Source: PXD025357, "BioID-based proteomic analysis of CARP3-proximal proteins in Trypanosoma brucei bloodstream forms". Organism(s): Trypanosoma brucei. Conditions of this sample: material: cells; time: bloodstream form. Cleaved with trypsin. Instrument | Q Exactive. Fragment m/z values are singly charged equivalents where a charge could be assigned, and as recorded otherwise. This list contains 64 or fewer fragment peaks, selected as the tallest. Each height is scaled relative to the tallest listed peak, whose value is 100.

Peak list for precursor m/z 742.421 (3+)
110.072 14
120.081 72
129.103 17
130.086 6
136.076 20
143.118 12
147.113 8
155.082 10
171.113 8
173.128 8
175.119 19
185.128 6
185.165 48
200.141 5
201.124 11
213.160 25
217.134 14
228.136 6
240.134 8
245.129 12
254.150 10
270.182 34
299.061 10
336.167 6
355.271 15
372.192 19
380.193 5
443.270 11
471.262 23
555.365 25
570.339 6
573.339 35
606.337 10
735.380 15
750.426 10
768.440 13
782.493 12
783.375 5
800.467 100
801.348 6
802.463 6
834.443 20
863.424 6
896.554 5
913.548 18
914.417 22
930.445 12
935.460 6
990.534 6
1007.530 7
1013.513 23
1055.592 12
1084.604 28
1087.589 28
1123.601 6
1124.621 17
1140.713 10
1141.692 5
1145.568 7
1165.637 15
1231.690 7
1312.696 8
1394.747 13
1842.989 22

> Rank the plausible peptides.
LVGIPTHLYGNFLGGIGEIVR
Estimated confidence: 99%

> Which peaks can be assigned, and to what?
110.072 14 immonium H
120.081 72 immonium F
129.103 17 none
130.086 6 none
136.076 20 immonium Y
143.118 12 int(GI-CO)
147.113 8 none
155.082 10 none
171.113 8 int(GI)
173.128 8 none
175.119 19 y1
185.128 6 none
185.165 48 a2
200.141 5 none
201.124 11 none
213.160 25 b2
217.134 14 none
228.136 6 int(LGG)
240.134 8 none
245.129 12 none
254.150 10 none
270.182 34 b3
299.061 10 none
336.167 6 int(PTH)
355.271 15 none
372.192 19 none
380.193 5 none
443.270 11 none
471.262 23 none
555.365 25 none
570.339 6 none
573.339 35 y5
606.337 10 none
735.380 15 none
750.426 10 none
768.440 13 none
782.493 12 none
783.375 5 none
800.467 100 y8
801.348 6 none
802.463 6 none
834.443 20 none
863.424 6 none
896.554 5 none
913.548 18 y9
914.417 22 none
930.445 12 none
935.460 6 none
990.534 6 none
1007.530 7 none
1013.513 23 none
1055.592 12 none
1084.604 28 none
1087.589 28 none
1123.601 6 none
1124.621 17 none
1140.713 10 none
1141.692 5 none
1145.568 7 none
1165.637 15 b11
1231.690 7 y12
1312.696 8 none
1394.747 13 y13
1842.989 22 y17